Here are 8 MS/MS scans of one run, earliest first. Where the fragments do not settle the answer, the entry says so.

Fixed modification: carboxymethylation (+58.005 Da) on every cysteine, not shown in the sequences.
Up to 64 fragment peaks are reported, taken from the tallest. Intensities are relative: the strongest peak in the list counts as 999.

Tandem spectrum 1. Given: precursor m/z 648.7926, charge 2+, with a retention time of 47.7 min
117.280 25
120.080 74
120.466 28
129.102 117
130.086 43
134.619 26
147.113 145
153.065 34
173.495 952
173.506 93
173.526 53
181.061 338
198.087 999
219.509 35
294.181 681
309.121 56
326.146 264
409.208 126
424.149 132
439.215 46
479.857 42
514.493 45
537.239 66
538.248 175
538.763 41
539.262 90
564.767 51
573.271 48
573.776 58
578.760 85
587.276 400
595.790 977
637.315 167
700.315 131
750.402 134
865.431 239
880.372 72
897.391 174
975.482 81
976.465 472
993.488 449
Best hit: LKDCPSGEDFK
How sure: 0.90
Precursor mass error: +0.2 ppm | Measured neutral mass: 1295.571 Da
Peak labels: 294.181 [y2], 538.248 [y4], 147.113 [y1], 409.208 [y3], 129.102 [y1-H2O], 120.080 [imm F], 130.086 [y1-NH3]

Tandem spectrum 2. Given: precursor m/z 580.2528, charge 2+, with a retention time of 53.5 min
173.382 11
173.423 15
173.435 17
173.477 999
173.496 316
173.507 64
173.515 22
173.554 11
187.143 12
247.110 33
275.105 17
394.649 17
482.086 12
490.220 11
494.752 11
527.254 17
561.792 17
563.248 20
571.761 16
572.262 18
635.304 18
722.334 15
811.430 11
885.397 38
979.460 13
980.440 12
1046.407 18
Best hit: ICYSPDFEK
How sure: 0.60
Alternative assignments: LCYSPDFEK [0.30]
I/L variants: identical fragment masses.
Measured neutral mass: 1158.491 Da
Peak labels, taking the likeliest candidate: 885.397 [y7], 247.110 [a2], 635.304 [y5], 1046.407 [y8], 275.105 [b2], 722.334 [y6]

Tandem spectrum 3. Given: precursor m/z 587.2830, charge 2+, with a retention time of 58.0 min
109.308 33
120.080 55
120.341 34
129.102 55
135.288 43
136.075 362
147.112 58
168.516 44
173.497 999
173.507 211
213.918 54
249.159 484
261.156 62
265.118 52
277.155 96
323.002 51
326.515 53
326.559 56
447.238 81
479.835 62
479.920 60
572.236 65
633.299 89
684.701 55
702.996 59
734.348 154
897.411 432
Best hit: YLYTADWNK
How sure: 0.99
Precursor mass error: +1.0 ppm | Measured neutral mass: 1172.551 Da
Peak labels: 249.159 [a2], 897.411 [y7], 136.075 [imm Y], 734.348 [y6], 277.155 [b2], 633.299 [y5], 447.238 [y3], 261.156 [y2], 147.112 [y1], 129.102 [y1-H2O], 265.118 [YT internal]

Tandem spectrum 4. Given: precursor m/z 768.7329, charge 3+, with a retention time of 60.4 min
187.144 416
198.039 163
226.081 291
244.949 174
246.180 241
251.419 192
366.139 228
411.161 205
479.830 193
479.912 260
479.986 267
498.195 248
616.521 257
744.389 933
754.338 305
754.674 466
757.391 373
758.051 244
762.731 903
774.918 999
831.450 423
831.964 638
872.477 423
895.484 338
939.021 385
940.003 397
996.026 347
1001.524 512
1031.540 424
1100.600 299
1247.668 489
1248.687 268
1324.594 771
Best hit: QNANSQLSTLFVEKPQSGEVK
How sure: 0.99
Precursor mass error: +0.5 ppm | Measured neutral mass: 2303.177 Da
Peak labels: 774.918 [y14²⁺], 744.389 [y7], 762.731 [p-H2O³⁺], 1001.524 [y9], 1247.668 [y11], 1031.540 [y19²⁺], 872.477 [y8], 831.450 [y15²⁺], 939.021 [y17²⁺], 996.026 [y18²⁺], 895.484 [y16²⁺], 1100.600 [y10], 226.081 [b2-NH3], 498.195 [b5-NH3], 246.180 [y2], 411.161 [b4-NH3]

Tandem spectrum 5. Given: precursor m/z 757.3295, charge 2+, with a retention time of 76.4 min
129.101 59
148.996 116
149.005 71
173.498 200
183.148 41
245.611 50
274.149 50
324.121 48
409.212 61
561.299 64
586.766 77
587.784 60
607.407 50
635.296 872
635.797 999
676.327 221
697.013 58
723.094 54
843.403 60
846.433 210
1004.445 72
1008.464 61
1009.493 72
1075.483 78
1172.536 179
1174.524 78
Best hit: EDPPACYATVFDK
How sure: 0.90
Precursor mass error: +0.1 ppm | Measured neutral mass: 1512.644 Da
Peak labels: 635.797 [y11²⁺ 13C], 635.296 [y11²⁺], 1172.536 [y10], 1075.483 [y9], 586.766 [y10²⁺], 1004.445 [y8], 409.212 [y3], 129.101 [y1-H2O], 324.121 [b3-H2O]

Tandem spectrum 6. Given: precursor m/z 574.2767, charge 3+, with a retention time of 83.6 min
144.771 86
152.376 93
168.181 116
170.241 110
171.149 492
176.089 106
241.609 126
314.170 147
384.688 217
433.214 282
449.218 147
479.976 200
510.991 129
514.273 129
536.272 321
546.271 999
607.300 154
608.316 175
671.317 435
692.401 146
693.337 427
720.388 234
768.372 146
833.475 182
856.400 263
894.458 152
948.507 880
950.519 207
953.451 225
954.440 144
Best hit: AGHYIEPPYFPLCR
How sure: 0.90
Precursor mass error: +0.2 ppm | Measured neutral mass: 1719.808 Da
Peak labels: 546.271 [y4], 671.317 [b6], 693.337 [y5], 433.214 [b8²⁺], 856.400 [y6], 953.451 [y7], 384.688 [b7²⁺], 449.218 [y3], 768.372 [b7]

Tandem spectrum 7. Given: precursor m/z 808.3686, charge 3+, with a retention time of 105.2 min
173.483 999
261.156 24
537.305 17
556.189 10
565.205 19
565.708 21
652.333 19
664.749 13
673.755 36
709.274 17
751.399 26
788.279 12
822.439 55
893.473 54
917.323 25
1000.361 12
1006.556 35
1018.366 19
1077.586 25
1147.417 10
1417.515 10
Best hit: EPACDDVETEQAALAAVDYINK
How sure: 0.99
Precursor mass error: -0.3 ppm | Measured neutral mass: 2422.084 Da
Peak labels: 822.439 [y7], 893.473 [y8], 1006.556 [y9], 751.399 [y6], 917.323 [b8], 1077.586 [y10], 261.156 [y2], 652.333 [y5], 1018.366 [b9], 537.305 [y4], 788.279 [b7], 1000.361 [b9-H2O], 1147.417 [b10]

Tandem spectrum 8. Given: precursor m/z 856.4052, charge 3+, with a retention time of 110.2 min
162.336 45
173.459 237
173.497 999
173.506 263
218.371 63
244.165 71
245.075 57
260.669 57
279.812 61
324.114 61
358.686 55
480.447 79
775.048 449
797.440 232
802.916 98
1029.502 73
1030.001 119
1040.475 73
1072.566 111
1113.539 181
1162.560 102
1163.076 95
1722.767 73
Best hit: EDPPACYATVFDKFQPLVDEPK
How sure: 0.90
Precursor mass error: +0.0 ppm | Measured neutral mass: 2566.194 Da
Peak labels: 775.048 [y20³⁺], 797.440 [y7], 1113.539 [y19²⁺], 1030.001 [y17²⁺ 13C], 1072.566 [y9], 1029.502 [y17²⁺], 244.165 [y2], 324.114 [b3-H2O], 245.075 [b2]

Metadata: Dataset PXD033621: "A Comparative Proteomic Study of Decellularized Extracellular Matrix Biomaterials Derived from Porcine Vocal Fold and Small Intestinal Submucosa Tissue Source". Derived from Sus scrofa. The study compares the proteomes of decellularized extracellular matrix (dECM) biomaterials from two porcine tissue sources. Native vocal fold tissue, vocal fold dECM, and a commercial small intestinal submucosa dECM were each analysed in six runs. The sample: material: vocal fold; treatment: native (not decellularized). The peptides come from proteins digested with trypsin. The mass spectrometer used for acquisition was Orbitrap Fusion.